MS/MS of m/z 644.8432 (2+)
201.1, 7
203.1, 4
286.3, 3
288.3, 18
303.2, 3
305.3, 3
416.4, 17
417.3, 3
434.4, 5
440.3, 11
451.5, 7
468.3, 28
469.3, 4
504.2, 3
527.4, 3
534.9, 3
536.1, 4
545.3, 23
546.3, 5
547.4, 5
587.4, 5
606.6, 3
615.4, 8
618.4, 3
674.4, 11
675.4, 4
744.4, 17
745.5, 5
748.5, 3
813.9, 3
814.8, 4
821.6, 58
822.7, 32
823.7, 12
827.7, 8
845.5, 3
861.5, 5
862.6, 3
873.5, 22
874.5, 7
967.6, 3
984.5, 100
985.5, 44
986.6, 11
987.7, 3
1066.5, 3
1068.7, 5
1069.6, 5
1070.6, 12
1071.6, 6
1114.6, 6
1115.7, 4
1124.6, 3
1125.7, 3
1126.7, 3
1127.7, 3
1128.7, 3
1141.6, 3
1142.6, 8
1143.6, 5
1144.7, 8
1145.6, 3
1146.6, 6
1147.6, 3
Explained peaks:
m/z 821.6: y(6)
m/z 822.7: y(6) M+1
m/z 468.3: b(1)
m/z 545.3: y(4)
m/z 873.5: b(4)
m/z 744.4: b(3)
m/z 416.4: y(3)
m/z 674.4: y(5)
m/z 986.6: b(5)
m/z 440.3: a(1)
m/z 615.4: b(2)
m/z 874.5: b(4) M+1
m/z 1114.6: b(6)
m/z 587.4: a(2)
m/z 745.5: b(3) M+1
m/z 546.3: y(4) M+1
m/z 469.3: b(1) M+1
m/z 1115.7: b(6) M+1
m/z 675.4: y(5) M+1
m/z 527.4: y(4)-H2O
m/z 303.2: y(2)
m/z 987.7: b(5) M+1
m/z 417.3: y(3) M+1
Best match: (itraq8)-YFEEIQR
Posterior probability: 0.99
Modifications: an iTRAQ 8-plex tag on the N-terminus
Error: -3.7 ppm
Bonds covered: 6 of 6
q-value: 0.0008
Source protein: Nuclear receptor coactivator 5 (Ncoa5, A0A8I6AHM9)
Residues: 191-197
Neutral mass: 1287.672 Da

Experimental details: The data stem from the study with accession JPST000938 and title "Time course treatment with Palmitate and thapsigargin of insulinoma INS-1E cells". The analysed material came from Rattus rattus. The sample: material: INS-1E insulinoma cells; strain: INS-1E. Peptides were produced with trypsin as the protease. Spectra from LTQ Orbitrap Velos, fragmentation method CID. Low-resolution MS/MS; allow 0.5 m/z on fragment masses.